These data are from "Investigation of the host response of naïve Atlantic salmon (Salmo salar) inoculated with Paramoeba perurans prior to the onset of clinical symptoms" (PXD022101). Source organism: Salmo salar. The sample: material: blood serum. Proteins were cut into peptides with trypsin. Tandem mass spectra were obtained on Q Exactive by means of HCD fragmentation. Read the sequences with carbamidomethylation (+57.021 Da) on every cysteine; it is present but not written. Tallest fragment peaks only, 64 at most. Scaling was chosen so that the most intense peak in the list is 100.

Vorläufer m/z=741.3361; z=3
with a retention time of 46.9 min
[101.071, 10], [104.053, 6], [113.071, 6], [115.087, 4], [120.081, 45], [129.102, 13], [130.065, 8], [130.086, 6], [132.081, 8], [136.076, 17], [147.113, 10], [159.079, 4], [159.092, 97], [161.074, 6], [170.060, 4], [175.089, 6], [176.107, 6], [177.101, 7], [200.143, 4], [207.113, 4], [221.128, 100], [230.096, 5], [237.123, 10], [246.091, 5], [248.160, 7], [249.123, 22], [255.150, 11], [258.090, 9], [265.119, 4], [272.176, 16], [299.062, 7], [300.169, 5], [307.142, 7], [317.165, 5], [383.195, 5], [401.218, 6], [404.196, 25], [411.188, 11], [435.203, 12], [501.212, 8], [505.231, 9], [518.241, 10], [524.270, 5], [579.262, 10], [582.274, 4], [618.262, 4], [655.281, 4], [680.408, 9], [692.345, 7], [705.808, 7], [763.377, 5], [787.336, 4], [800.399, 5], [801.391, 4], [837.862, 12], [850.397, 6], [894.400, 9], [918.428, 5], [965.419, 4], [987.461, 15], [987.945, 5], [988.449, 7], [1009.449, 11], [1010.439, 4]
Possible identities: no confident match
Measured neutral mass: 2220.986 Da